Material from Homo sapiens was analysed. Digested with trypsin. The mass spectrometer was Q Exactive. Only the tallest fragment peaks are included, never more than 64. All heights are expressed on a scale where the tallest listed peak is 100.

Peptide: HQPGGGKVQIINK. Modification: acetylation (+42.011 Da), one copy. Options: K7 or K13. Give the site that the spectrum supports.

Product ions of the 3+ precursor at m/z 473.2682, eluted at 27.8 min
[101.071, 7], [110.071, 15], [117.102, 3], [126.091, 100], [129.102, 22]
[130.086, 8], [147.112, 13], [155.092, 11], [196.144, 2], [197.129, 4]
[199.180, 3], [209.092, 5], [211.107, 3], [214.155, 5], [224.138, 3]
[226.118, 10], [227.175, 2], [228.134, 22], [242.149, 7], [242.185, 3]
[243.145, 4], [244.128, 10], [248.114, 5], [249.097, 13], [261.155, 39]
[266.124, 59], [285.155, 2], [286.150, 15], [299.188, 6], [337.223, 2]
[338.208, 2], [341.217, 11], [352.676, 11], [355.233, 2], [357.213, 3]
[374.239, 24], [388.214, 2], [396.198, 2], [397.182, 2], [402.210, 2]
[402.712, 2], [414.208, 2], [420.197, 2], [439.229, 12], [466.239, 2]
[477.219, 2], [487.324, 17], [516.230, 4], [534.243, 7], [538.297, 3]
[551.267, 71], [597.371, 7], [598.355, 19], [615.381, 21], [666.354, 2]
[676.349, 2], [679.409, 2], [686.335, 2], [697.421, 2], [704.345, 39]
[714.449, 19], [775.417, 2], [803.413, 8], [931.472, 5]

ion(s): y2 at 261.155, y3 at 374.239 and b7 at 704.345 | fits: K7 | does not fit: K13. The modification resides on K7; written in full, HQPGGGK[+42.0106]VQIINK.

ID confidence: 90%
Fragment matches:
imm. Q 101.071
imm. H 110.071
imm. K(ac)-NH3 126.091
y1-H2O 129.102
y1-NH3 130.086
y1 147.112
internal-II-CO 199.180
internal-QI-CO 214.155
internal-QP 226.118
internal-II 227.175
internal-GK[+42.0106] 228.134
internal-QI 242.149
y2-H2O 243.145
y2-NH3 244.128
b2-H2O 248.114
b2-NH3 249.097
y2 261.155
b2 266.124
internal-GGK[+42.0106] 285.155
internal-VQI 341.217
b7^2 352.676
internal-QII 355.233
y3-NH3 357.213
y3 374.239
b8^2 402.210
b4 420.197
internal-PGGGK[+42.0106] 439.229
b9^2 466.239
b5 477.219
y4 487.324
b6-H2O 516.230
b6 534.243
internal-PGGGK[+42.0106]V 538.297
y5-NH3 598.355
y5 615.381
a7 676.349
b7-H2O 686.335
y6-NH3 697.421
b7 704.345
y6 714.449
a8 775.417
b8 803.413
b9 931.472